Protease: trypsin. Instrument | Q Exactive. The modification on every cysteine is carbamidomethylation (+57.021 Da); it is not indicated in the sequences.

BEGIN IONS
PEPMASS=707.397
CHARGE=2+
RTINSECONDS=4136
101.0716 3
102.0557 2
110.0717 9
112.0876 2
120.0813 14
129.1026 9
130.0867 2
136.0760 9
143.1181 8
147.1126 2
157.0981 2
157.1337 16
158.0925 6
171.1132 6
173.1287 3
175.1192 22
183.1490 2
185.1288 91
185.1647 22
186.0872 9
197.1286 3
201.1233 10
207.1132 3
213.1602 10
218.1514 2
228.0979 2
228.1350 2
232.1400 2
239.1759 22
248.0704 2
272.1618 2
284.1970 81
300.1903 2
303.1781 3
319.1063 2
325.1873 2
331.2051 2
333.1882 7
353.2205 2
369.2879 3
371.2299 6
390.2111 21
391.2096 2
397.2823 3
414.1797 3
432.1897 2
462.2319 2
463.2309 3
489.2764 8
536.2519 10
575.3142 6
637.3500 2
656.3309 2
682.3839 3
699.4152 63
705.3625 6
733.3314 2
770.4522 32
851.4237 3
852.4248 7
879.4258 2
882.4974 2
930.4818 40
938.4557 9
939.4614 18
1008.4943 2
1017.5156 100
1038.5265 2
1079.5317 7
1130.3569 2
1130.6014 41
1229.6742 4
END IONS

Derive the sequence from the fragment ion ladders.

Neutral precursor mass: 1412.779 Da, from m/z 707.397 at charge 2+.

From a start of water plus a proton (19.018), the y ions read from the C-terminal end:
y1 175.1192: +156.1014 = R
y2 303.1781: +128.0589 = Q
y3 390.2111: +87.0330 = S
y4 489.2764: +99.0653 = V
y6 699.4152: +210.1388 = a gap consistent with L/I + P
y7 770.4522: +71.0370 = A
y8 930.4818: +160.0296 = C(+57.02)
y9 1017.5156: +87.0338 = S
y10 1130.6014: +113.0858 = L/I
y11 1229.6742: +99.0728 = V
MH+ minus the last y ion: 184.11 = a gap consistent with A + L/I

b ladder (N-terminus first), start = proton (1.007):
b2 185.1288: +184.1215 = a gap consistent with A + L/I
b3 284.1970: +99.0682 = V
b4 397.2823: +113.0853 = L/I

So far the sequence reads {184.1215}VLSCA{210.1388}VSQR, with masses in place of the unread parts. Read L as L or I.

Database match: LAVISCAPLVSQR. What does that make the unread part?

184.1215 = LA (calculated 184.121)
210.1388 = PL (calculated 210.137)
Its calculated mass is 1412.781 Da, and the precursor gives 1412.779.

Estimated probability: 0.99
Ions assigned:
1017.52,y9
185.13,b2
284.20,b3
699.42,y6
1130.60,y10
930.48,y8
770.45,y7
185.16,int(VI-CO)
175.12,y1
390.21,y3
157.13,a2
201.12,int(IS)
213.16,int(VI)
143.12,int(AV-CO)
489.28,y4
171.11,int(AV)
371.23,int(AVIS)
158.09,y1-NH3
1229.67,y11
369.29,a4
682.38,y6-NH3
101.07,Imm-Q
303.18,y2
397.28,b4
173.13,int(IS-CO)
432.19,int(ISCA)
300.19,int(VIS)
319.11,int(SCA)
248.07,int(SC)
112.09,Imm-R-NH3